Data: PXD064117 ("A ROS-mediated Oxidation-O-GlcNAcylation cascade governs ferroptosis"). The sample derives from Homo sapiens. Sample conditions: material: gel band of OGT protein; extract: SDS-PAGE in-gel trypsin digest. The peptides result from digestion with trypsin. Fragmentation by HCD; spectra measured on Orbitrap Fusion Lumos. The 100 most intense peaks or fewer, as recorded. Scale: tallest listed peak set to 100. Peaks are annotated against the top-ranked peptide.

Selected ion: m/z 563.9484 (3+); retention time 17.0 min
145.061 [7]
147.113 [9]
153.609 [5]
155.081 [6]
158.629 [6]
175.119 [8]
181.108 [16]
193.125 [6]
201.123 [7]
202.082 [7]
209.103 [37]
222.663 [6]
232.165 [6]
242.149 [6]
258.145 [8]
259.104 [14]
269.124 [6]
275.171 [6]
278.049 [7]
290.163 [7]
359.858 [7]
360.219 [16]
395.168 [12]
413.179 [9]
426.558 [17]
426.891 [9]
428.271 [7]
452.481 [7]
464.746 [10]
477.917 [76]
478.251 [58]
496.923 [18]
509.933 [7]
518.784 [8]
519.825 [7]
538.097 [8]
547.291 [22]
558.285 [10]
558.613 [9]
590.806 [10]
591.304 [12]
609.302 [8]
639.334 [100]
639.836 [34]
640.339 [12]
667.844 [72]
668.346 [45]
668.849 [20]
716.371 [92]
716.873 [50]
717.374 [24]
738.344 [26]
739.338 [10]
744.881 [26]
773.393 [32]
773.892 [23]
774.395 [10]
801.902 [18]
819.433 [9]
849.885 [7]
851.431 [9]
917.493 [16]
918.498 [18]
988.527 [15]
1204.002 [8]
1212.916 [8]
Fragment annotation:
175.119	y1
428.271	y3
360.219	y6(2+)
518.784	y9(2+)
547.291	y10(2+)
590.806	y11(2+)
639.334	y12(2+)
667.844	y13(2+)
716.371	y14(2+)
744.881	y15(2+)
496.923	y15(3+)
773.393	y16(2+)
801.902	y17(2+)
145.061	b2
202.082	b3
259.104	b4
413.179	b6
395.168	b6-H2O
155.081	int GP
269.124	int GGGP
591.304	y11(2+) 13C
639.836	y12(2+) 13C
640.339	y12(2+) 13C2
668.346	y13(2+) 13C
668.849	y13(2+) 13C2
716.873	y14(2+) 13C
717.374	y14(2+) 13C2
773.892	y16(2+) 13C
774.395	y16(2+) 13C2
Potential peptides:
#1 SGGGPGPSGSETPPPPRR (0.99)
Chemical formula: C70H112N24O25 | Monoisotopic mass: 1688.8230 Da | Error: +0.2 ppm | Explained intensity: 59% | Bonds covered: 12 of 17 | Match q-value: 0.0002 | From protein: Inositol-trisphosphate 3-kinase B (ITPKB, P27987) | Organism: Homo sapiens